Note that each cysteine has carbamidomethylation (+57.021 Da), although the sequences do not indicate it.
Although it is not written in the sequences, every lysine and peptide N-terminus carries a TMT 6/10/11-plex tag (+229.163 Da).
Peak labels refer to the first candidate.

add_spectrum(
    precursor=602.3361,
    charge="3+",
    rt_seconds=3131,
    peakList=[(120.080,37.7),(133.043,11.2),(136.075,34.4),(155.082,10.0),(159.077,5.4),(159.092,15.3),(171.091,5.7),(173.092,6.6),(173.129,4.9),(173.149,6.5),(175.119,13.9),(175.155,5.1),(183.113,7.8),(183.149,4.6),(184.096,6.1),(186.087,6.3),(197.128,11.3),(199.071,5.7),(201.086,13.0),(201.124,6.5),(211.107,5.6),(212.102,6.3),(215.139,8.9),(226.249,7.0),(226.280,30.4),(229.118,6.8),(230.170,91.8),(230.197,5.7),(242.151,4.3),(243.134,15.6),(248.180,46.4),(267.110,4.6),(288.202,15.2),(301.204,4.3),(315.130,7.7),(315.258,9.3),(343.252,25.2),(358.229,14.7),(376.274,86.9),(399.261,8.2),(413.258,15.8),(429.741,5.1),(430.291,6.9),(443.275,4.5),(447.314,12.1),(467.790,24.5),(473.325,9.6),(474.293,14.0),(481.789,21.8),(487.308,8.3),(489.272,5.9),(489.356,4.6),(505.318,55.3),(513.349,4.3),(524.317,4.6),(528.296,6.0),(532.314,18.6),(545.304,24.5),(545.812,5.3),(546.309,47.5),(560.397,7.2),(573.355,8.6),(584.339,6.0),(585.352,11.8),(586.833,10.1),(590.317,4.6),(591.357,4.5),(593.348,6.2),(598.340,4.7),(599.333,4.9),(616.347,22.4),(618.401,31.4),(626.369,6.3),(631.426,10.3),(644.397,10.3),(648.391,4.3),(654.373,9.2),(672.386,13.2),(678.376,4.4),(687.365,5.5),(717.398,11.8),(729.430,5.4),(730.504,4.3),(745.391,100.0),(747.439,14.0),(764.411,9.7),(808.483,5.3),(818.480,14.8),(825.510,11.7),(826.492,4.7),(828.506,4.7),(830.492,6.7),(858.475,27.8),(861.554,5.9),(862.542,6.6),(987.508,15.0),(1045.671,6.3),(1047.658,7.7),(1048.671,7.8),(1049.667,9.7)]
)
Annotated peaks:
376.274,y1 +K
505.318,y2 +E
618.401,y3 +L
747.439,y4 +E
818.480,y5 +A
343.252,b1 +I
616.347,b4 +SDA
745.391,b5 +E
858.475,b6 +L
987.508,b7 +E
487.308,y2-H2O
729.430,y4-H2O
598.340,b4-H2O
315.258,a1
717.398,a5
230.170,whole tag
Sequence: ISDAELEAELEK - secure
Elemental formula: C73[13C]8H135N15[15N]2O28 | Calculated mass: 1803.9872 Da | Error: -0.4 ppm | Matched intensity: 38% | Bonds covered: 9 of 11 | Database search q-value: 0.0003 | Source protein: Charged multivesicular body protein 7 (CHMP7, Q8WUX9) | Location: 416-427 | Organism: Homo sapiens | Residues the ladder does not order: S2-A4

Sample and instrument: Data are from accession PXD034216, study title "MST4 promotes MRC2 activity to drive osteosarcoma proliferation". Sample from Homo sapiens. Sample details: strain: SaOS-2; material: osteosarcoma cells; tmt mix: MST4 overexpression and empty vector control, three replicates each. Enzymatic digestion was performed using trypsin. Instrument: Orbitrap Fusion (fragmentation by HCD).